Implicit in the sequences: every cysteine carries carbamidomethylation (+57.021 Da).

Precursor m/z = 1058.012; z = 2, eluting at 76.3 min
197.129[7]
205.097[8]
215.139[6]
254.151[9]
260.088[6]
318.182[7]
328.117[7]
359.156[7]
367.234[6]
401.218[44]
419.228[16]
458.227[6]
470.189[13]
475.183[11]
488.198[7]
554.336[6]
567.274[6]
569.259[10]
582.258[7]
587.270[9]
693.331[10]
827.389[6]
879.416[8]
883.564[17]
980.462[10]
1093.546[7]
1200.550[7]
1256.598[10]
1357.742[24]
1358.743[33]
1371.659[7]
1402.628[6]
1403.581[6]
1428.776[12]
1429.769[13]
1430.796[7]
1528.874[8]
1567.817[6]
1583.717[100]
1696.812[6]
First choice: FGITIPDDYITWGYSPNR
Confidence in the match: firm
Alternative assignments: n/a
Mods: none
Cleavages seen: 10 of 17
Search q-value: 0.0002
Precursor neutral mass: 2114.009 Da
Fragment annotation: internal IT-H2O (197.129); b2 (205.097); internal IT (215.139); b3 (318.182); internal PDD (328.117); b4-H2O (401.218); b4 (419.228); y6 (693.331); y7 (879.416); y8 (980.462); y9 (1093.546); y10 (1256.598); y11 (1371.659); y13 (1583.717); y14 (1696.812)

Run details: Proteins were cut into peptides with trypsin. Fragmentation = HCD.